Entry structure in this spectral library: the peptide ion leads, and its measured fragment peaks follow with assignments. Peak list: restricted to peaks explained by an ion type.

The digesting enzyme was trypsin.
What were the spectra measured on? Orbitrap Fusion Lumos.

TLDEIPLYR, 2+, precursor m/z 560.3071
136.08   113 <imm. Y>
175.12   160 <y1>
183.15   32 <internal-IP-CO>
187.14   960 <a2>
197.13   55 <b2-H2O>
201.12   140 <internal-LD-CO>
211.14   32 <internal-IP>
215.14   197 <b2>
217.08   34 <internal-DE-CO>
229.12   84 <internal-LD>
245.08   114 <internal-DE>
312.16   40 <b3-H2O>
321.16   41 <y2-NH3>
330.17   136 <b3>
358.16   58 <internal-LDE>
441.20   33 <b4-H2O>
459.21   77 <b4>
530.31   66 <y4-H2O>
531.30   116 <y4-NH3>
548.32   652 <y4>
551.30   43 <precursor-H2O^2+>
661.40   200 <y5>
772.44   30 <y6-H2O>
790.45   235 <y6>
887.47   27 <y7-H2O>
905.48   999 <y7>
P(correct): 99%

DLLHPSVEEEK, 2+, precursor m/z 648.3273
129.10   190 <y1-H2O>
130.09   103 <y1-NH3>
147.11   197 <y1>
185.09   39 <internal-PS>
201.12   154 <a2>
223.16   42 <internal-LH-CO>
229.12   189 <b2>
235.12   42 <internal-HP>
251.15   82 <internal-LH>
258.15   113 <y2-H2O>
276.16   92 <y2>
387.19   55 <y3-H2O>
405.20   57 <y3>
409.20   45 <y7^2+>
413.20   45 <internal-PSVE>
451.27   124 <a4>
468.73   60 <y8-H2O^2+>
477.73   188 <y8^2+>
479.26   197 <b4>
542.25   62 <internal-PSVEE>
671.29   76 <internal-PSVEEE>
720.34   96 <y6>
799.39   55 <y7-H2O>
817.40   999 <y7>
891.46   57 <b8>
936.44   72 <y8-H2O>
954.46   134 <y8>
1020.50   90 <b9>
1067.55   37 <y9>
1149.54   35 <b10>
P(correct): 99%

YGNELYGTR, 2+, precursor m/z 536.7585
102.05   33 <imm. E>
136.08   999 <imm. Y>
158.09   23 <y1-NH3>
172.07   28 <internal-GN>
175.12   125 <y1>
193.10   71 <a2>
216.10   32 <internal-NE-CO>
221.09   148 <b2>
226.08   27 <internal-NE-H2O>
243.13   29 <internal-EL>
244.09   60 <internal-NE>
276.17   32 <y2>
301.12   49 <internal-GNE>
316.16   29 <y3-NH3>
333.19   195 <y3>
335.14   81 <b3>
357.18   36 <internal-NEL>
436.18   23 <a4>
447.15   32 <b4-NH3>
464.18   42 <b4>
479.23   38 <y4-NH3>
496.25   472 <y4>
609.34   355 <y5>
720.37   62 <y6-H2O>
738.38   175 <y6>
835.40   42 <y7-NH3>
852.42   221 <y7>
891.43   22 <y8-H2O>
892.42   125 <y8-NH3>
909.45   478 <y8>
P(correct): 99%

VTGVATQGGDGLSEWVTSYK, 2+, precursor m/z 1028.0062
157.10   107 <internal-GV>
159.09   238 <imm. W>
171.11   88 <internal-VA>
173.13   143 <a2>
183.11   209 <b2-H2O>
201.12   416 <b2>
228.13   190 <internal-GVA>
230.11   122 <internal-TQ>
230.15   100 <a3>
240.13   843 <b3-H2O>
258.15   670 <b3>
310.18   187 <y2>
329.18   382 <internal-TGVA>
329.22   476 <a4>
357.21   215 <b4>
397.21   333 <y3>
400.26   97 <a5>
428.25   108 <b5>
498.26   884 <y4>
597.33   532 <y5>
783.40   528 <y6>
912.45   197 <y7>
919.43   118 <y18-NH3^2+>
999.48   544 <y8>
1112.55   155 <y9>
1169.58   470 <y10>
1284.61   128 <y11>
1341.63   191 <y12>
1398.66   999 <y13>
1509.70   275 <y14-NH3>
1526.71   202 <y14>
1627.76   379 <y15>
1698.79   298 <y16>
P(correct): 99%